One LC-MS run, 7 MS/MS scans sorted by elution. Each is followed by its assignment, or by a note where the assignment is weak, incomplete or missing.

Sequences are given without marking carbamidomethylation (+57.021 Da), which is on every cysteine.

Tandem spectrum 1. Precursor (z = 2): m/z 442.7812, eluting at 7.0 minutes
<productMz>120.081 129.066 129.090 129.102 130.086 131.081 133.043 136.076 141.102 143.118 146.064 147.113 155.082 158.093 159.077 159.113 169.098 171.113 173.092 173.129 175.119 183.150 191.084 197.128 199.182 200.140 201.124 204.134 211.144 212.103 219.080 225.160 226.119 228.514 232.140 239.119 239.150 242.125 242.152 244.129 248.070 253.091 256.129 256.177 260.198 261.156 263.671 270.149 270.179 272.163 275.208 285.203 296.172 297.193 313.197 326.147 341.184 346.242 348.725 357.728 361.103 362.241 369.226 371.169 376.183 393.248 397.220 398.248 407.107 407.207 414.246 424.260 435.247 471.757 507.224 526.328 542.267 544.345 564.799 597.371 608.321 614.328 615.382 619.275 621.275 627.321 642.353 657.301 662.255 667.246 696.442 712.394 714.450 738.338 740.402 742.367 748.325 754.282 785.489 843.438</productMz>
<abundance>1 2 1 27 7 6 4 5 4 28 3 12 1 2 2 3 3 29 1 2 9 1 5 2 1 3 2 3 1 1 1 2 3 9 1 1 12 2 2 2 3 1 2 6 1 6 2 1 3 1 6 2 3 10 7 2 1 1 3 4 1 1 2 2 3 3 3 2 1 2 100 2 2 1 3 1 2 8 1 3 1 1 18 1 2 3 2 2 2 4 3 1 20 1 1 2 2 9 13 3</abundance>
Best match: VAVATPAKK, probability 0.99
Source protein: Nucleolin (NCL, P19338)
Measured neutral mass: 883.548 Da
Peak labels:
  171.113 b(2)
  143.118 a(2)
  129.102 y(1)-18
  714.450 y(7)
  615.382 y(6)
  785.489 y(8)
  147.113 y(1)
  297.193 int. PAK
  544.345 y(5)
  130.086 y(1)-17
  275.208 y(2)
  357.728 y(7)^2
  270.179 b(3)
  597.371 y(6)-18
  393.248 y(8)^2
  348.725 y(7)-18^2
  696.442 y(7)-18
  263.671 y(5)-18^2
  424.260 b(5)-18
  341.184 int. ATPA
  346.242 y(3)

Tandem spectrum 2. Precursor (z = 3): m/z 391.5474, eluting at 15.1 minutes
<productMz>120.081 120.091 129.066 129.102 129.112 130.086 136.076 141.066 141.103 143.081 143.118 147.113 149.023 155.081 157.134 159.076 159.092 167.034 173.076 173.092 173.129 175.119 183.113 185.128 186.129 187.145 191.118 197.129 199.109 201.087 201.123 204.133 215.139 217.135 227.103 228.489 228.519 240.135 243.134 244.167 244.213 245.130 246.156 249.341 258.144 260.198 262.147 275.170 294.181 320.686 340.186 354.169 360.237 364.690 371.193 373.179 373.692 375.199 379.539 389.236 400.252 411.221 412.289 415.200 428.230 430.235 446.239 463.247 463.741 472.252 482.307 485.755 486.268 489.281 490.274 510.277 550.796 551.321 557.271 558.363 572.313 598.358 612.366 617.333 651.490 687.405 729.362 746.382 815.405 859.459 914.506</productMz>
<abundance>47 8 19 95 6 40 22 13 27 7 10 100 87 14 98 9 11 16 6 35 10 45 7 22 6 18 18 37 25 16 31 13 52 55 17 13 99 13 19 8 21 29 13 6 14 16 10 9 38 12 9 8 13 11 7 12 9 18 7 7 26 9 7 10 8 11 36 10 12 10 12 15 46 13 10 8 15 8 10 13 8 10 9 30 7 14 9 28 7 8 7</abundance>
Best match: KQGLDPASQTK, probability 0.50; AEGDVAALNRR isolated at M+1, probability 0.10
More than one sequence is compatible with the scan.
Measured neutral mass: 1171.620 Da
Peak labels (top candidate):
  147.113 y(1)
  129.102 y(1)-18
  120.081 b(2)-18^2
  130.086 y(1)-17
  746.382 y(7)
  240.135 b(2)-17
  430.235 y(8)^2
  364.690 y(7)-18^2
  463.247 y(4)
  729.362 y(7)-17
  373.692 y(7)^2
  859.459 y(8)

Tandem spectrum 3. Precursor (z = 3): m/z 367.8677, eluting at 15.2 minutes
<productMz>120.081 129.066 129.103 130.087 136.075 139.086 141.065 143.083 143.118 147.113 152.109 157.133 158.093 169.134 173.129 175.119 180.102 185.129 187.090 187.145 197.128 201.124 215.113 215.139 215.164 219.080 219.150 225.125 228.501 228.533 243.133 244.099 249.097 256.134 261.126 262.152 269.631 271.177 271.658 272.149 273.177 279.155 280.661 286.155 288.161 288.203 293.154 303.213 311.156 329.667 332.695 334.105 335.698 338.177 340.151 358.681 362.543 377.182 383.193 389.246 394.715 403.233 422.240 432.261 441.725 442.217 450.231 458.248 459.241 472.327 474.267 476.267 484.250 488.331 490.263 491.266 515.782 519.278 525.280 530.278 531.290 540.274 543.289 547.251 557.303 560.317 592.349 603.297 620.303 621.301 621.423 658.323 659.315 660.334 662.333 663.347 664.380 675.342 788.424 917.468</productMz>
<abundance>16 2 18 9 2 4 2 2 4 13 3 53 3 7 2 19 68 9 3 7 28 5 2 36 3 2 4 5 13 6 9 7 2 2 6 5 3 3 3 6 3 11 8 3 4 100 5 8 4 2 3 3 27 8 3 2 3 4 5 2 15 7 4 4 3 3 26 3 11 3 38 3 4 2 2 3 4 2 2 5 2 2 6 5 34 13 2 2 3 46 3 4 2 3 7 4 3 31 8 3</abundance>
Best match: ALELDQERK, probability 0.99
Source protein: Radixin (RDX, P35241)
Measured neutral mass: 1100.581 Da
Peak labels:
  157.133 a(2)
  675.342 y(5)
  450.231 y(7)-18^2
  129.103 y(1)-18
  394.715 y(6)^2
  147.113 y(1)
  560.317 y(4)
  459.241 y(7)^2
  185.129 b(2)
  130.087 y(1)-17
  280.661 y(4)^2
  303.213 y(2)
  788.424 y(6)
  338.177 y(5)^2
  543.289 y(4)-17
  272.149 y(4)-17^2
  432.261 y(3)
  658.323 y(5)-17
  515.782 y(8)^2
  917.468 y(7)
  271.658 y(4)-18^2
  152.109 y(2)^2
  329.667 y(5)-17^2

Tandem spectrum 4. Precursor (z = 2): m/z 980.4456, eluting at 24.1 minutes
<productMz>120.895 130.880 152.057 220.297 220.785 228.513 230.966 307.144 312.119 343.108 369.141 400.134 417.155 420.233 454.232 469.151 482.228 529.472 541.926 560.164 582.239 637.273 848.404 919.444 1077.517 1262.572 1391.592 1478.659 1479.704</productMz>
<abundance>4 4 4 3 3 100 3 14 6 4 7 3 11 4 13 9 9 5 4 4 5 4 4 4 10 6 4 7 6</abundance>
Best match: [Gln->pyro-Glu]-QEAGISEGQGTAGEEEEKK, probability 0.90
Source protein: Density-regulated protein (DENR, O43583)
Measured neutral mass: 1958.877 Da
Peak labels:
  454.232 a(5)
  1077.517 y(10)
  482.228 b(5)
  1478.659 y(14)
  369.141 b(4)
  1262.572 y(12)
  312.119 b(3)
  848.404 y(7)
  919.444 y(8)

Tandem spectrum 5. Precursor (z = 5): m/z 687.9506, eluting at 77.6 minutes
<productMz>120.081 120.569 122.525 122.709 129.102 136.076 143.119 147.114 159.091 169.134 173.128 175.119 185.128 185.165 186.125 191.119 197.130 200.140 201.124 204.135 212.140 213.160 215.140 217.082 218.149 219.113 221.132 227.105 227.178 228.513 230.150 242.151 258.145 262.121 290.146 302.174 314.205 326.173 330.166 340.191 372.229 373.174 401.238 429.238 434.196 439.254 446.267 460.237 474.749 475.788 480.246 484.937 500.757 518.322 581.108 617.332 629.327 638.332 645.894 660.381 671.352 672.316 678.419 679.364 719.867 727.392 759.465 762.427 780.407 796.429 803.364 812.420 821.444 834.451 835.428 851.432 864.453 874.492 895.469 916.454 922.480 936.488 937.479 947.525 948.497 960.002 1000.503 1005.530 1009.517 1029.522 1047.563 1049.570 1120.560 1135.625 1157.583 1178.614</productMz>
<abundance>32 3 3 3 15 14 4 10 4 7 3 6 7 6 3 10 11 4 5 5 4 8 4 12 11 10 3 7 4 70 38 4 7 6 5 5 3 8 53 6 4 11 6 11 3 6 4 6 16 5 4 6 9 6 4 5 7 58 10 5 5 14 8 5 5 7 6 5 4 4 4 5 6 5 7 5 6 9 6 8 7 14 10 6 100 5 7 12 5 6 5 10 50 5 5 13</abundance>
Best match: ITDNDIQSLVLEIEGTNVSTTYITCPADPKK, probability 0.60
Measured neutral mass: 3434.717 Da
Peak labels:
  638.332 y(11)-18^2
  330.166 b(3)
  129.102 y(1)-18
  136.076 immonium Y
  672.316 b(6)
  197.130 b(2)-18
  147.114 y(1)
  916.454 y(8)
  1000.503 b(9)
  1029.522 y(9)
  302.174 a(3)
  215.140 b(2)

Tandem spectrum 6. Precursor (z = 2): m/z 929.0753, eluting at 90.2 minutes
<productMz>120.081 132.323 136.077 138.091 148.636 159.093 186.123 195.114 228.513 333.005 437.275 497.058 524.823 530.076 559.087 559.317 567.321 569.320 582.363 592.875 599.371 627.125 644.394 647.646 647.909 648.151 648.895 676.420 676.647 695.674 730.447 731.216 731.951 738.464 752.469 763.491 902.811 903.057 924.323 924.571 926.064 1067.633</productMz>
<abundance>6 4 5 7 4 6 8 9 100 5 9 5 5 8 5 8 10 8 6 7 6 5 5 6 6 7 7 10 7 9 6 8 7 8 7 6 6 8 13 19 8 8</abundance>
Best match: LRLQQLATLIQKIYR, probability 0.60
Measured neutral mass: 1856.136 Da
Peak labels:
  924.571 b(8)
  752.469 b(6)
  136.077 immonium Y

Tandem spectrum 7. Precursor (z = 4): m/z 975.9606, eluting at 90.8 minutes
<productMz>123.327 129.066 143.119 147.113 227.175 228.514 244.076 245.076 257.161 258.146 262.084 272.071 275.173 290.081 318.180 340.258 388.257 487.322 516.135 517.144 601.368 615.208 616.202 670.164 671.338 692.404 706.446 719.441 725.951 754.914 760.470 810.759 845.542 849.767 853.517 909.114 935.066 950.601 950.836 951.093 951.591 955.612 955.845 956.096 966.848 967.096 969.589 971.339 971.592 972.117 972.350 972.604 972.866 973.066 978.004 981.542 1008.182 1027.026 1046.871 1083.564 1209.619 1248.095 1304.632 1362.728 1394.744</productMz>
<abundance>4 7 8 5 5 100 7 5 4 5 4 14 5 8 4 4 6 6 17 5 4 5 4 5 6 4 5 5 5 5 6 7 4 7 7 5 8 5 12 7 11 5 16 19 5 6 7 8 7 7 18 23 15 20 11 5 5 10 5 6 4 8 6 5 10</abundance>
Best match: ECEDVMDWINDKEAIVTSEELGQDLEHVEVLQK, probability 0.90
Source protein: Spectrin alpha chain, non-erythrocytic 1 (SPTAN1, Q13813)
Measured neutral mass: 3899.813 Da
Peak labels:
  516.135 b(4)-18
  272.071 b(2)-18
  1394.744 y(12)
  1027.026 y(18)^2
  290.081 b(2)
  388.257 y(3)
  487.322 y(4)
  1083.564 y(19)^2
  147.113 y(1)
  258.146 y(2)-17
  1008.182 y(26)^3
  981.542 y(8)
  615.208 b(5)-18
  275.173 y(2)
  257.161 y(2)-18
  262.084 a(2)

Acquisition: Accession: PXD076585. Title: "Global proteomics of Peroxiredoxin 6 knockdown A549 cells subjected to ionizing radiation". This one is from Homo sapiens. Experimental condition: strain: A549; material: cells. Peptides were generated by digestion with trypsin. The instrument in this experiment was Orbitrap Exploris 480; ions were fragmented by HCD.